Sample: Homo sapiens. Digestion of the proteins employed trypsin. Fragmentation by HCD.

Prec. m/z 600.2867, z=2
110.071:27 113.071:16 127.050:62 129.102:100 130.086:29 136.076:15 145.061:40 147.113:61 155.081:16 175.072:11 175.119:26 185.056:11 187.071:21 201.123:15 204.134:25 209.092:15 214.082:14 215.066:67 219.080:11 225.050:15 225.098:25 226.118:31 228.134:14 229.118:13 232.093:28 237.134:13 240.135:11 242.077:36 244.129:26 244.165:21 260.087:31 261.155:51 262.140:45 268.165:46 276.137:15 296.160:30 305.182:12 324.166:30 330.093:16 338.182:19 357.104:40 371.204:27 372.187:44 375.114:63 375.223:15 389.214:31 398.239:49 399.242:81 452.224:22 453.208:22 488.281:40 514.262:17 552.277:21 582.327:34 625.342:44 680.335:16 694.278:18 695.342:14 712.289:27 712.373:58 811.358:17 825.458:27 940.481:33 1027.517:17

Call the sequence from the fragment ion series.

The precursor, m/z 600.2867 with charge state 2+, has neutral mass 1198.559 Da.

Starting from water plus a proton (19.018), the y series reads from the C-terminus:
y1 147.113: +128.095 = K
y2 261.155: +114.042 = N
y3 389.214: +128.059 = Q
y4 488.281: +99.067 = V
y5 625.342: +137.061 = H
y6 712.373: +87.031 = S
y7 825.458: +113.085 = L/I
y8 940.481: +115.023 = D
y9 1027.517: +87.036 = S
MH+ - last y ion: 172.05 = possibly D + G (order not shown)

b fragments, read from the N-terminus, starting with one proton (1.007):
b2 260.087: +259.080 = possibly C(+57.02) + V, or M + Q (order not shown)
b3 375.114: +115.027 = D
b(n) 712.289: +337.175 = an unread stretch
b(n) 811.358: +99.069 = V
The gap from the last b ion to the whole peptide (MH+, less water) is 370.20, which corresponds to an unread stretch

These singly charged ions give only part of the sequence: <gap 172.05>SDLSHVQNK. Mass does not tell L from I, so L stands for either.

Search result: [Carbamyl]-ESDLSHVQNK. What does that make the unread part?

[Carbamyl]-E weighs 172.048, for the gap of 172.05.
Peptide mass: 1198.558 Da (calculated).

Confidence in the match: 99%
Peaks accounted for: 147.113 (y1); 261.155 (y2); 389.214 (y3); 488.281 (y4); 625.342 (y5); 712.373 (y6); 825.458 (y7); 940.481 (y8); 1027.517 (y9); 514.262 (y9^2); 260.087 (b2); 375.114 (b3); 712.289 (b6); 811.358 (b7); 129.102 (y1-18); 130.086 (y1-17); 244.129 (y2-17); 371.204 (y3-18); 372.187 (y3-17); 695.342 (y6-17); 242.077 (b2-18); 357.104 (b3-18); 694.278 (b6-18); 145.061 (a1); 232.093 (a2); 201.123 (int LS); 225.098 (int SH); 228.134 (int VQ); 229.118 (int DL); 237.134 (int HV); 324.166 (int SHV); 338.182 (int LSH); 452.224 (int SHVQ); 453.208 (int DLSH); 110.071 (Imm-H)